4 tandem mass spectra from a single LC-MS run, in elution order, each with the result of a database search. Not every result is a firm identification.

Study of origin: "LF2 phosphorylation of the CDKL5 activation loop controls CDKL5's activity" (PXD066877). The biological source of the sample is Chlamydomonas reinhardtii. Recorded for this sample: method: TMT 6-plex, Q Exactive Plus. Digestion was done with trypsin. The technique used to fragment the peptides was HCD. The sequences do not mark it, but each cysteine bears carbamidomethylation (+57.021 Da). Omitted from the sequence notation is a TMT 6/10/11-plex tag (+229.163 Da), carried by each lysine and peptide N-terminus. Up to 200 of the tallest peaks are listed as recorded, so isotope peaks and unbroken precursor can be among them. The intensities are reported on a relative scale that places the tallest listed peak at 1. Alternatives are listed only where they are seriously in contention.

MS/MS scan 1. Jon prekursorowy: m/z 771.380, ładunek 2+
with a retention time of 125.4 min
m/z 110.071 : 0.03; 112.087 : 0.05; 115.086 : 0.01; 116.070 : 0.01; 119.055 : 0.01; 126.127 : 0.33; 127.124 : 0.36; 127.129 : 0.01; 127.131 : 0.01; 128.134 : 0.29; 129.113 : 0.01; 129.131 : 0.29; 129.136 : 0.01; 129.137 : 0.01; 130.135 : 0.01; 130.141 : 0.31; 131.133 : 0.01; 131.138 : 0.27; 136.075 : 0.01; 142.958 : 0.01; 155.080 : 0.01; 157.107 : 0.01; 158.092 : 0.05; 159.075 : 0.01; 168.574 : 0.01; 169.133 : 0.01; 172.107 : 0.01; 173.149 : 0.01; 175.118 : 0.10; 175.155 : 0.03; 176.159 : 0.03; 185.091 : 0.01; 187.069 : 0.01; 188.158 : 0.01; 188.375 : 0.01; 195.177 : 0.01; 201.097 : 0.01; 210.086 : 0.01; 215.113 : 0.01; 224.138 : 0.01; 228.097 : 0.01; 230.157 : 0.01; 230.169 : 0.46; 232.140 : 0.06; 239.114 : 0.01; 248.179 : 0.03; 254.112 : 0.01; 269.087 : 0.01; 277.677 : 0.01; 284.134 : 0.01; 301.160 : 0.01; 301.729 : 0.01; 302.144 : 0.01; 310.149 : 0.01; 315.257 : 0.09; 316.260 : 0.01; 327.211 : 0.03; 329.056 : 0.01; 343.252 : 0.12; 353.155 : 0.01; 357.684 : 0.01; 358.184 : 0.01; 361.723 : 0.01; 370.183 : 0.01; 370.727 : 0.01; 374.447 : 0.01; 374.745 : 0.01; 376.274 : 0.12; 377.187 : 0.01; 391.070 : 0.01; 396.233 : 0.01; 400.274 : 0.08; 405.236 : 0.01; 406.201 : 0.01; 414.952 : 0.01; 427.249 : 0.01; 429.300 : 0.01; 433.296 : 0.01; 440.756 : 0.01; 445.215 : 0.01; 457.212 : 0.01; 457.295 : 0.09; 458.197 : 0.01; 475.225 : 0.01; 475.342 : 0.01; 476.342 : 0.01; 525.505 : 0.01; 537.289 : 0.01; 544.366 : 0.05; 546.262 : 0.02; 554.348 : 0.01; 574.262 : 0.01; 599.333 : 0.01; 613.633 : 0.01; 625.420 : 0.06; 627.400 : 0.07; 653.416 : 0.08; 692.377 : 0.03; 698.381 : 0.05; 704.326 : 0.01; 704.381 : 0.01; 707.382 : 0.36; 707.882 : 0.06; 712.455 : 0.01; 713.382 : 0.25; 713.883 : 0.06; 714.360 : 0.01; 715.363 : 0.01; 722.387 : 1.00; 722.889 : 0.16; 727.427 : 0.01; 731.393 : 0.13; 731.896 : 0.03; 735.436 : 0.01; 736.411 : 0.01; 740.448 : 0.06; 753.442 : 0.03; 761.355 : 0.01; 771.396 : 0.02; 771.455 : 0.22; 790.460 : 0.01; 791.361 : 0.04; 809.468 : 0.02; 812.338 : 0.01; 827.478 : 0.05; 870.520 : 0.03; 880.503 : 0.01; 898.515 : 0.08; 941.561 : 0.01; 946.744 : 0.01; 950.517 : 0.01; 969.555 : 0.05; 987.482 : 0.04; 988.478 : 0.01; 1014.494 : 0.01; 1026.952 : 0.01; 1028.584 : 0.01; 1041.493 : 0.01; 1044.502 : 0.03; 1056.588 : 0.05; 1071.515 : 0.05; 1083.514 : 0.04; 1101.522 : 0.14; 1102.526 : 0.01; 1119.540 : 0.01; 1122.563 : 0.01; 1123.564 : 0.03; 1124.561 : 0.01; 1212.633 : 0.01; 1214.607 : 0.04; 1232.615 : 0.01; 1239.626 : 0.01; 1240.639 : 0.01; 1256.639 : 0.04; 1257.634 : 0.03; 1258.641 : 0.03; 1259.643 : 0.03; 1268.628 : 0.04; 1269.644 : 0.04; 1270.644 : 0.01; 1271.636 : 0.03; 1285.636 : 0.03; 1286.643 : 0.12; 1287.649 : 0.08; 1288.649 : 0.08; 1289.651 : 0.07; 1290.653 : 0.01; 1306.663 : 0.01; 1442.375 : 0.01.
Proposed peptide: LGGPVSSAASSS(+79.97)GR
Match probability: 0.45
Close rivals: LGGPVSSAAS(+79.97)SSGR, 0.35; LGGPVSSAASS(+79.97)SGR, 0.20
Fragment ions (best match):
mz,ion
722.387,precursor-H3PO4(2+)
230.169,whole tag
127.124,reporter ion
126.127,reporter ion
130.141,reporter ion
129.131,reporter ion
128.134,reporter ion
131.138,reporter ion
722.889,precursor-H3PO4(2+)+i
1101.522,y13-H3PO4
343.252,b1
175.118,y1
315.257,a1
457.295,b3
653.416,b5
898.515,b8
400.274,b2
740.448,b6
232.140,y2
625.420,a5
827.478,b7
158.092,y1-NH3
969.555,b9
1056.588,b10
112.087,imm R-NH3
791.361,y9-H3PO4
987.482,y11-H3PO4
1044.502,y12-H3PO4
870.520,a8
546.262,y6-H3PO4
809.468,b7-H2O
429.300,a3
127.129,reporter ion
712.455,a6
155.080,int. GP
130.135,reporter ion
157.107,y1-H2O
1102.526,y13-H3PO4+i
127.131,reporter ion
159.075,int. SA
554.348,b4
1212.633,b12-H3PO4
880.503,b8-H2O
475.225,y5-H3PO4
129.136,reporter ion
131.133,reporter ion
215.113,y2-NH3
1028.584,a10
704.326,y8-H3PO4
301.160,y3-H3PO4
941.561,a9
988.478,y11-H3PO4+i
129.113,imm R
316.260,a1+i
129.137,reporter ion

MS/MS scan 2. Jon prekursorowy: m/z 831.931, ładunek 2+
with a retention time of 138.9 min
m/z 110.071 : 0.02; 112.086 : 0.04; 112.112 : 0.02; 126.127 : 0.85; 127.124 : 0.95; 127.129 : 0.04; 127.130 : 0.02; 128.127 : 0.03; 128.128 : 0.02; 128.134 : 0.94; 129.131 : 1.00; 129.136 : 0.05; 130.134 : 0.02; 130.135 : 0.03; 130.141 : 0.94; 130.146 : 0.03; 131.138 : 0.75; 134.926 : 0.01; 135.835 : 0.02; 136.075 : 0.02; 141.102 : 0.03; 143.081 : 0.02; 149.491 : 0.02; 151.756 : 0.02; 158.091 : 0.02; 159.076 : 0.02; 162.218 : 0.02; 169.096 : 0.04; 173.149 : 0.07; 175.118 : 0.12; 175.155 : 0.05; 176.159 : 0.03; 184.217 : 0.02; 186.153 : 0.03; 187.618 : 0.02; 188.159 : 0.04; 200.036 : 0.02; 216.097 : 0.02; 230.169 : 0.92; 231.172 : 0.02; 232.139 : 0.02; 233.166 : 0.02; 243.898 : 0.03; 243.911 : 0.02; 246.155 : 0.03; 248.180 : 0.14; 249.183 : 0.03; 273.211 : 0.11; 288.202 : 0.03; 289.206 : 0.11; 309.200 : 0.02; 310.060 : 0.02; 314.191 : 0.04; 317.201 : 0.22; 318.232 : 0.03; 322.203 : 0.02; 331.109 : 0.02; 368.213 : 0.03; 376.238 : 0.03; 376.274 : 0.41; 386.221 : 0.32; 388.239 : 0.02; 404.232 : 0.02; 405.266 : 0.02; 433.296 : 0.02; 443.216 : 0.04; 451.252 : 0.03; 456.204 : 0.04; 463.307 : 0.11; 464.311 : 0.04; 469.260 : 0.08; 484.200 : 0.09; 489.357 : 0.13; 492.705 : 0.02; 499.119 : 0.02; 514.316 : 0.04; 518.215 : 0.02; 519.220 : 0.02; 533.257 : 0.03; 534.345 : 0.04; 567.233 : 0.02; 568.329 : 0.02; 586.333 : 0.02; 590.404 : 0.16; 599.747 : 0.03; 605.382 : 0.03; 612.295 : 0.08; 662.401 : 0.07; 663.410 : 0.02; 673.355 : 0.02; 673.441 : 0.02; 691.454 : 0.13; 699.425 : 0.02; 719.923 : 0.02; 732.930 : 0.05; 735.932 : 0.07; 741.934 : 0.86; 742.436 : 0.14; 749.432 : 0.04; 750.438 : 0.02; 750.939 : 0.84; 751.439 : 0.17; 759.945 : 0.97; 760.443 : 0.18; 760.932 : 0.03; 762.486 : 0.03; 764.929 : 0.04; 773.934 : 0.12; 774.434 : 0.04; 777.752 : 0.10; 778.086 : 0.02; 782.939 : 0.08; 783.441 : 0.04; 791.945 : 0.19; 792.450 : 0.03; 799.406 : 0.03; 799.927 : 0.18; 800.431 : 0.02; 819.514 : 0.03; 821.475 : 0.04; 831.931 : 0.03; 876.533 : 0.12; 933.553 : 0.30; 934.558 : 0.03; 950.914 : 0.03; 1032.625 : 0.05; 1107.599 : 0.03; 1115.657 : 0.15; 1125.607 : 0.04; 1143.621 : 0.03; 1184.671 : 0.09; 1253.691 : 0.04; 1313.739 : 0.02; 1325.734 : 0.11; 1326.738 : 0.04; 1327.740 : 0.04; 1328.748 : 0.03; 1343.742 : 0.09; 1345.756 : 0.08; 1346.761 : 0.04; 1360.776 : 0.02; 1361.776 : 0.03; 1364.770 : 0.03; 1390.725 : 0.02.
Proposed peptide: SS(+79.97)M(+15.99)VGGGATTLK
Match probability: 0.98
Chemical formula: C61[13C]8H122N15[15N]2O25PS
Bonds covered: 11 of 11
Fragment ions:
mz,ion
129.131,reporter ion
127.124,reporter ion
128.134,reporter ion
130.141,reporter ion
230.169,whole tag
126.127,reporter ion
131.138,reporter ion
376.274,y1
386.221,b2-H3PO4
933.553,y8
317.201,b1
799.927,precursor-CH4SO(2+)
590.404,y3
1115.657,y10-CH4SO
489.357,y2
691.454,y4
876.533,y7
289.206,a1
484.200,b2
782.939,precursor-H3PO4(2+)
129.136,reporter ion
1032.625,y9
783.441,precursor-H3PO4(2+)+i
127.129,reporter ion
456.204,a2
533.257,b3-H3PO4
762.486,y5
934.558,y8+i
130.135,reporter ion
819.514,y6
831.931,precursor(2+)
128.127,reporter ion
130.146,reporter ion
128.128,reporter ion
127.130,reporter ion
673.441,y4-H2O
130.134,reporter ion
800.431,precursor-CH4SO(2+)+i
231.172,whole tag+i
567.233,b3-CH4SO

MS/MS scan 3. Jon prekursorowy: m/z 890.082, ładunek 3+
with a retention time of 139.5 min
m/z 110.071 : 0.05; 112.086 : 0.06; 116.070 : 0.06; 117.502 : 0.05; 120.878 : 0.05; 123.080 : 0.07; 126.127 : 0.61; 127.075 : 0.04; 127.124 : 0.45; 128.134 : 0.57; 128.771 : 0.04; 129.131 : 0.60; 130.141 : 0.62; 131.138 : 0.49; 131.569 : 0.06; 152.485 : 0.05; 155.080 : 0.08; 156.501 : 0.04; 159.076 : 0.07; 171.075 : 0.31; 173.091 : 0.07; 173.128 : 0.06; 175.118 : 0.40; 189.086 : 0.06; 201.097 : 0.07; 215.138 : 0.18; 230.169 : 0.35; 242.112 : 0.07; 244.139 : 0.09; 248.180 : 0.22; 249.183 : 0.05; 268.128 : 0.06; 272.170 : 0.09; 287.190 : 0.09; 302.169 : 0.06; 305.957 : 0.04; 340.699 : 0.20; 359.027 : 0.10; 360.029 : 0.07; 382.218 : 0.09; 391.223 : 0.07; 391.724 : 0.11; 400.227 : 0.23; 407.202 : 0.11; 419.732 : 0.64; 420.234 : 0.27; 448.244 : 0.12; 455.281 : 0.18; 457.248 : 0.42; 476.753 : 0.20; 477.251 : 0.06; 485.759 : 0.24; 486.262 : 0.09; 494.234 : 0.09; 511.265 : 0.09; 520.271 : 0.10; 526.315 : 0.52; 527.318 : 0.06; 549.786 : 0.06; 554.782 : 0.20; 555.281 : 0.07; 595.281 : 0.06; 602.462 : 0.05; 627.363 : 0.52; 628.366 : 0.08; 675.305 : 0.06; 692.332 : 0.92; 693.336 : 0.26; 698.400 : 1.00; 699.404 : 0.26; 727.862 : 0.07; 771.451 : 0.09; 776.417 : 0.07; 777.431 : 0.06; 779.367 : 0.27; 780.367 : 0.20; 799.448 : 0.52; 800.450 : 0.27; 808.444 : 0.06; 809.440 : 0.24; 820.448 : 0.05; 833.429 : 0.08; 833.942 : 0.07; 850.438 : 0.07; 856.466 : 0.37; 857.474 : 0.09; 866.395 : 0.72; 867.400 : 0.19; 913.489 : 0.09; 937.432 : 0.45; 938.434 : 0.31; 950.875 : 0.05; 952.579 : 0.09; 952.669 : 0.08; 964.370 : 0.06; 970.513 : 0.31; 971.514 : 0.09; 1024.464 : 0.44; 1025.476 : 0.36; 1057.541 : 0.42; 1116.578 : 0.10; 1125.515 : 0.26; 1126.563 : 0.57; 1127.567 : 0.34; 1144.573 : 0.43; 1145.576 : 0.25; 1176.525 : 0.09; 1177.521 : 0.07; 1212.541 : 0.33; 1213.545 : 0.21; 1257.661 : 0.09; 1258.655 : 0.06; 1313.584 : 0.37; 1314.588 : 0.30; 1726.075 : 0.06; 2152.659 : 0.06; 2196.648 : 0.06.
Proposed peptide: GPAATATGGGSSITSTSASSPTSYS(+79.97)R
Match probability: 0.90
Close rivals: GPAATATGGGSSITSTSASSPTS(+79.97)YSR, 0.05
Chemical formula: C103[13C]4H176N30[15N]O46P
Bonds covered: 14 of 25
Fragment ions (best match):
mz,ion
698.400,b6
692.332,y6-H3PO4
866.395,y8-H3PO4
130.141,reporter ion
126.127,reporter ion
129.131,reporter ion
128.134,reporter ion
1126.563,b12-H2O
526.315,b4
799.448,b7
627.363,b5
131.138,reporter ion
127.124,reporter ion
937.432,y9-H3PO4
1024.464,y10-H3PO4
1144.573,b12
1057.541,b11
175.118,y1
1313.584,y13-H3PO4
856.466,b8
1025.476,y10-H3PO4+i
230.169,whole tag
1127.567,b12-H2O+i
1212.541,y12-H3PO4
938.434,y9-H3PO4+i
970.513,b10
171.075,int. TS-H2O
1314.588,y13-H3PO4+i
800.450,b7+i
779.367,y7-H3PO4
1125.515,y11-H3PO4
693.336,y6-H3PO4+i
699.404,b6+i
1145.576,b12+i
1213.545,y12-H3PO4+i
780.367,y7-H3PO4+i
867.400,y8-H3PO4+i
455.281,b3
215.138,int. IT
407.202,y3-H3PO4
1116.578,a12
971.514,b10+i
287.190,b1
1257.661,b13
494.234,y4-H3PO4
913.489,b9
244.139,y2-H3PO4
857.474,b8+i
771.451,a7
155.080,int. AT-H2O
628.366,b5+i
159.076,int. TG
173.091,int. AT
964.370,y8
112.086,imm R-NH3
1258.655,b13+i
302.169,int. SIT
189.086,int. TS
527.318,b4+i
595.281,y5-H3PO4

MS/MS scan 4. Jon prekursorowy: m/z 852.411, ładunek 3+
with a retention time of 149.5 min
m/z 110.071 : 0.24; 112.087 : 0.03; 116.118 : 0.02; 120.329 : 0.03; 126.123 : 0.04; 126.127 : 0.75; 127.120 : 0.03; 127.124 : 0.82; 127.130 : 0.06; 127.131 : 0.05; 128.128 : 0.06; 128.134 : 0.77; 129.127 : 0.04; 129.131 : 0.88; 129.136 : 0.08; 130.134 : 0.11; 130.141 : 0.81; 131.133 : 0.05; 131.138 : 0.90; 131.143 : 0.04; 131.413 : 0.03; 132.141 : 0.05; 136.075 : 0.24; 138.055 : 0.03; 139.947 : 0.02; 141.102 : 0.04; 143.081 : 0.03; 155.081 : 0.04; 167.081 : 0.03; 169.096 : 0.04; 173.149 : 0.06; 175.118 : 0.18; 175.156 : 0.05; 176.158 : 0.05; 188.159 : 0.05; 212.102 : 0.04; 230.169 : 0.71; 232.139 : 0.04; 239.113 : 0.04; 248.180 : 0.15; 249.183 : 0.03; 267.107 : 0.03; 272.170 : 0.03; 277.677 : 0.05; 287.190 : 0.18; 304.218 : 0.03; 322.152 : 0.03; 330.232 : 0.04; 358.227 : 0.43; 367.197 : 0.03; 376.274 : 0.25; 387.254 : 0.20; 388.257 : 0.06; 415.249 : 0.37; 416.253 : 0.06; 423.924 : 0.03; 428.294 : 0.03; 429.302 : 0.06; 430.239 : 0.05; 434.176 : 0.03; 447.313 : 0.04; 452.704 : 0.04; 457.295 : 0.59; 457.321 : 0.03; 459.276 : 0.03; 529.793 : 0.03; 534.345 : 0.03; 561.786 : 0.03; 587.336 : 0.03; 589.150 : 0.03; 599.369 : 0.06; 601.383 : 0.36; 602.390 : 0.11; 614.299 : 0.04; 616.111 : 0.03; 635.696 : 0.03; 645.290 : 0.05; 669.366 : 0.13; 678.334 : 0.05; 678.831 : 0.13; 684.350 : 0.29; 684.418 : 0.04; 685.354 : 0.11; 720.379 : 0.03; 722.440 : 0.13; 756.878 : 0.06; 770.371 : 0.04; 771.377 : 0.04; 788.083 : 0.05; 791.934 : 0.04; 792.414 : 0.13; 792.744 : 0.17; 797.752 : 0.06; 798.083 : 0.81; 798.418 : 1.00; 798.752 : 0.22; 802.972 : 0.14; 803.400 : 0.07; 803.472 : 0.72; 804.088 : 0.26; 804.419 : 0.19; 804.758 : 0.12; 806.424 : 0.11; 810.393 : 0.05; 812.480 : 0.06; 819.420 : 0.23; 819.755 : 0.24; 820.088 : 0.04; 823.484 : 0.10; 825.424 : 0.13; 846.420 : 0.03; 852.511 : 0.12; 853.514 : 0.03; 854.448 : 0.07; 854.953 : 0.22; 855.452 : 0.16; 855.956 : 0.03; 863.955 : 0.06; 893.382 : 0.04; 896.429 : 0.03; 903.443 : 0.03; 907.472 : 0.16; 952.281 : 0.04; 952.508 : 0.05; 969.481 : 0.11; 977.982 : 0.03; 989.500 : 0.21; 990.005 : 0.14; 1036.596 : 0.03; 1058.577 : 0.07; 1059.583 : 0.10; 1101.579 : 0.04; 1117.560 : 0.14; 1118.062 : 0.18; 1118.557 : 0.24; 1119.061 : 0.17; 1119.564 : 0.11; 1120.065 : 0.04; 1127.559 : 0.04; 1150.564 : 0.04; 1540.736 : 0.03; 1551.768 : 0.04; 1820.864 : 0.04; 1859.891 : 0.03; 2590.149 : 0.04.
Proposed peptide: QVPPATYDGTNITHS(+79.97)AVATM(+15.99)R
Match probability: 0.50
Close rivals: QVPPATYDGTNIT(+79.97)HSAVATM(+15.99)R, 0.20; QVPPATYDGT(+79.97)NITHSAVATM(+15.99)R, 0.15
Fragment ions (best match):
mz,ion
131.138,reporter ion
129.131,reporter ion
127.124,reporter ion
130.141,reporter ion
128.134,reporter ion
126.127,reporter ion
230.169,whole tag
457.295,b2
358.227,b1
136.075,imm Y
110.071,imm H
175.118,y1
722.440,b5
678.831,y13-H3PO4(2+)
130.134,reporter ion
823.484,b6
129.136,reporter ion
128.128,reporter ion
429.302,a2
127.130,reporter ion
127.131,reporter ion
430.239,y4-CH4SO
131.133,reporter ion
132.141,reporter ion+i
131.143,reporter ion
212.102,y3(2+)
129.127,reporter ion
239.113,y4-NH3(2+)
1101.579,b8
330.232,a1
126.123,reporter ion
846.420,precursor-H2O(3+)
112.087,imm R-NH3
367.197,int. PPAT
127.120,reporter ion
322.152,y2